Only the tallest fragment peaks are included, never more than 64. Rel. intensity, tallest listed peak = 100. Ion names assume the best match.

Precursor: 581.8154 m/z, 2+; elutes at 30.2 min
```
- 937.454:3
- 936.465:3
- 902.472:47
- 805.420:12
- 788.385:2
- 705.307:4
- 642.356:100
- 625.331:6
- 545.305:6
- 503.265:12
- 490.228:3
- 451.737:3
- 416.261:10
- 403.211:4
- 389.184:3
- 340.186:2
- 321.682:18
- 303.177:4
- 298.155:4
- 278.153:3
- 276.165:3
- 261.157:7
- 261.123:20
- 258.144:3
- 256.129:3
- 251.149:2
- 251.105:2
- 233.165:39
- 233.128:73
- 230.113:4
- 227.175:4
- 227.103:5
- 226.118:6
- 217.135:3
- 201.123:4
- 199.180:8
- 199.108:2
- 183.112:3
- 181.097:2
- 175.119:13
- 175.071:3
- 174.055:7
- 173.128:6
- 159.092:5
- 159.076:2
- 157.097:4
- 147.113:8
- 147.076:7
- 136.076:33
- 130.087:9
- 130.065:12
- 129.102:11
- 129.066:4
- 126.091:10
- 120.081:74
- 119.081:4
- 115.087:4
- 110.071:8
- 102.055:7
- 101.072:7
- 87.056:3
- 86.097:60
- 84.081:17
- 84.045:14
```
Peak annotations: 84.05: immonium E-H2O; 86.10: immonium L/I; 101.07: immonium Q; 102.06: immonium E; 120.08: immonium F; 136.08: immonium Y; 175.12: y1; 199.11: internal PE-CO; 227.10: internal PE; 233.13: internal PY-CO; 233.17: a2; 261.12: internal PY; 261.16: b2; 303.18: y2; 321.68: y5^2; 340.19: internal PEI; 403.21: y6^2; 416.26: y3; 451.74: y7^2; 503.27: b4-H2O; 545.31: y4; 625.33: y5-NH3; 642.36: y5; 788.39: y6-NH3; 805.42: y6; 902.47: y7
Call: FLPYPEIQR [almost certain]
Mass error: -1.7 ppm
Bonds covered: 7 of 8
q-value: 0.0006
Source protein: Hemolectin (Hml, Q9U5D0)
Protein's organism: Drosophila melanogaster
Neutral mass: 1161.616 Da
Specificity: one end was not made by the enzyme

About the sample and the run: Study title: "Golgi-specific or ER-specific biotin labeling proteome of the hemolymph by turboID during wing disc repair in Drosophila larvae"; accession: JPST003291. Source organism: Drosophila melanogaster. Experimental condition: material: larval hemolymph; genotype: fat body Mgat2-V5-TurboID (Golgi-targeted); treatment: wing disc ablation. Proteins were digested with trypsin. Mass spectrometer: Q Exactive. Fragmentation method: HCD.